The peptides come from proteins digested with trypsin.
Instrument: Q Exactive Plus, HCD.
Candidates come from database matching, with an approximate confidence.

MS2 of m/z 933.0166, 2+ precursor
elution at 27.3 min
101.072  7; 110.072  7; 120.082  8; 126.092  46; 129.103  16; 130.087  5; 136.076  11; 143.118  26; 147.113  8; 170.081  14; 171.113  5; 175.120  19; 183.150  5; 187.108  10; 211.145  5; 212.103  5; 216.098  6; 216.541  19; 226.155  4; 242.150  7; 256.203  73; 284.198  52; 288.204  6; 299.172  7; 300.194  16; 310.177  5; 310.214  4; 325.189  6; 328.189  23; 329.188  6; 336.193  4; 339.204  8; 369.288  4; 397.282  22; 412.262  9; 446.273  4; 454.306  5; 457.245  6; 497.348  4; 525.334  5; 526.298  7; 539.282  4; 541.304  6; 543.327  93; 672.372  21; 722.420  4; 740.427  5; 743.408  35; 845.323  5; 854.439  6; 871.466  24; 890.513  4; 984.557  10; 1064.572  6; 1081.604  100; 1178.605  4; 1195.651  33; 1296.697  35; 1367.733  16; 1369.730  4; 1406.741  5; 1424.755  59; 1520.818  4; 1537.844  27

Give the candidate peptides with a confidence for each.
K(mal)LIGATNPLQAEPGTIR (very strong, 99%)

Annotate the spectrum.
* 101.072 = Q immonium
* 143.118 = int IG-CO
* 171.113 = int IG
* 175.120 = y1
* 183.150 = int PL-CO
* 187.108 = a1
* 211.145 = int PL
* 212.103 = int NP
* 216.098 = int TN
* 242.150 = int LQ
* 284.198 = int LIG
* 288.204 = y2
* 300.194 = a2
* 310.177 = b2-H2O
* 325.189 = int NPL
* 328.189 = b2
* 329.188 = b2 isotope
* 339.204 = int PLQ
* 446.273 = y4
* 526.298 = y5-NH3
* 539.282 = int PLQAE
* 541.304 = y10^2+
* 543.327 = y5
* 672.372 = y6
* 743.408 = y7
* 854.439 = y8-NH3
* 871.466 = y8
* 984.557 = y9
* 1064.572 = y10-NH3
* 1081.604 = y10
* 1195.651 = y11
* 1296.697 = y12
* 1367.733 = y13
* 1406.741 = y14-H2O
* 1424.755 = y14
* 1520.818 = y15-NH3
* 1537.844 = y15

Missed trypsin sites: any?
No.